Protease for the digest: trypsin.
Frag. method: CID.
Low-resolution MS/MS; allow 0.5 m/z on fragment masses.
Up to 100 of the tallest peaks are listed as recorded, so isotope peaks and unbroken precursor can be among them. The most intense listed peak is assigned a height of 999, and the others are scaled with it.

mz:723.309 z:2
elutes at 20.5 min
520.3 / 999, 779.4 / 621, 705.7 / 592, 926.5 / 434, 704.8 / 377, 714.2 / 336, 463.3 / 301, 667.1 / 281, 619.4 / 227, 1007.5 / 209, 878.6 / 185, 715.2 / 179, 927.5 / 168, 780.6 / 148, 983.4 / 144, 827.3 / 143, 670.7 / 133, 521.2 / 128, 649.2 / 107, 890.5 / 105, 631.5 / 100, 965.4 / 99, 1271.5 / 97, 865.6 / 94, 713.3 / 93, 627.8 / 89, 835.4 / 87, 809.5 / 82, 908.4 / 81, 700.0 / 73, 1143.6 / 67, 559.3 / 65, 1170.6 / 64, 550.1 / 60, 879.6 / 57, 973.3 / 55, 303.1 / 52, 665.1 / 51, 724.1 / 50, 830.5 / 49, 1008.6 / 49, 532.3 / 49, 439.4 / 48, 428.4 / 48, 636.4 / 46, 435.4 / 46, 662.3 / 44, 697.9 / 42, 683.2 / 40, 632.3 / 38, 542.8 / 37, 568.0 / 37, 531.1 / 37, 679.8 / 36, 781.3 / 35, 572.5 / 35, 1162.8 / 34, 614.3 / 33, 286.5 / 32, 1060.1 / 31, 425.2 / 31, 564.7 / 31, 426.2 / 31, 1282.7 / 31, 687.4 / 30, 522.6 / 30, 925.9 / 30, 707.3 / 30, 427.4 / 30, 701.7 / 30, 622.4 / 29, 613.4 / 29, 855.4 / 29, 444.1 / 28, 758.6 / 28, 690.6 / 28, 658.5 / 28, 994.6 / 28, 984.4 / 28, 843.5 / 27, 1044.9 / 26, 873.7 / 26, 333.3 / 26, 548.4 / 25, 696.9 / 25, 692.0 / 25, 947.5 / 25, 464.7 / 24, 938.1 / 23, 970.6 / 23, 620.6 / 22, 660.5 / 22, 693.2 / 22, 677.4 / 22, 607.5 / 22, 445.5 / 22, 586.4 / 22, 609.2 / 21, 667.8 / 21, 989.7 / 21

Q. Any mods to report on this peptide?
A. Yes, record carbamidomethylation on C7 and carbamidomethylation on C10.

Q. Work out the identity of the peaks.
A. 303.1 (y2 +QR), 463.3 (y3 +C[Carbamidomethyl]), 520.3 (y4 +G), 619.4 (y5 +V), 779.4 (y6 +C[Carbamidomethyl]), 878.6 (y7 +V), 1007.5 (y8 +E), 1170.6 (y9 +Y), 667.1 (b6), 827.3 (b7 +C[Carbamidomethyl]), 926.5 (b8 +V), 983.4 (b9 +G), 1143.6 (b10 +C[Carbamidomethyl]), 649.2 (b6-H2O), 809.5 (b7-H2O), 908.4 (b8-H2O), 965.4 (b9-H2O), 1271.5 (y10 or b11), 714.2 (precursor-H2O++), 521.2 (y4 isotope), 879.6 (y7 isotope), 927.5 (b8 isotope), 984.4 (b9 isotope), 1008.6 (y8 isotope)

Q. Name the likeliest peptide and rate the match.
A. SSTYEVC[Carbamidomethyl]VGC[Carbamidomethyl]QR
How sure: very strong, 99%